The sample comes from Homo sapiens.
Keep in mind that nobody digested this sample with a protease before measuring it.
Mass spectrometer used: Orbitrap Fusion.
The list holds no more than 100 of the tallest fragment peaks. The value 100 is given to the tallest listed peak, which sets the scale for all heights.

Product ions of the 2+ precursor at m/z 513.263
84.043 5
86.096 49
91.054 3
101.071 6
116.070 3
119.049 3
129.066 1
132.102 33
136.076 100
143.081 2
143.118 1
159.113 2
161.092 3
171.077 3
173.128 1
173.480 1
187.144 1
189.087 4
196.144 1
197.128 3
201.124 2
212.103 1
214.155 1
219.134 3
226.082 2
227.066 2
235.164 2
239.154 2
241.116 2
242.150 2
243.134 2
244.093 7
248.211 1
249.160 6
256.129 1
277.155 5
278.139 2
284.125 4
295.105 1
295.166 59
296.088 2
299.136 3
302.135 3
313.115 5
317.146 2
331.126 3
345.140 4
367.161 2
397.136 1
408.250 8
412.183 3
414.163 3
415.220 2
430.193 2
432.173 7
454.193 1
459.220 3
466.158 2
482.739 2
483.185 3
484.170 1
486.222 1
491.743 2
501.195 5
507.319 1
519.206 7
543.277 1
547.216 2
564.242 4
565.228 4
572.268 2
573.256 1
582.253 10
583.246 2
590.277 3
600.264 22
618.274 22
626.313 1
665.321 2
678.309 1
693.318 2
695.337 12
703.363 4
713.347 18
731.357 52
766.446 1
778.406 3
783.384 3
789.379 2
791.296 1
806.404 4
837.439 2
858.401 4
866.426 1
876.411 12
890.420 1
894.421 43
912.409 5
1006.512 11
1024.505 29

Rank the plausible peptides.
{"STQDSVIYL": "99%"}

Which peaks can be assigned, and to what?
Imm-Q-17 84.043
Imm-L/I 86.096
Imm-Q 101.071
y1 132.102
Imm-Y 136.076
a2 161.092
b2-18 171.077
b2 189.087
internal QD 244.093
y2-18 277.155
internal DSV-18 284.125
y2 295.166
b3-18 299.136
internal DSV 302.135
internal QDS-18 313.115
b3 317.146
internal QDS 331.126
internal TQD 345.140
y3 408.250
b4-18 414.163
internal DSVI 415.220
internal QDSV 430.193
b4 432.173
b5-18 501.195
y4 507.319
b5 519.206
a6 590.277
b6-18 600.264
b6 618.274
a7 703.363
b7-18 713.347
b7 731.357
y7 837.439
a8 866.426
b8-18 876.411
b8 894.421

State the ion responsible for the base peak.
The ion Imm-Y gives the peak at m/z 136.076; it corresponds to the immonium ion of tyrosine.

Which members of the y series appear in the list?
y1, y2, y3, y4 and y7.

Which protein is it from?
Protocadherin-16 (DCHS1, Q96JQ0), residues 415 to 423.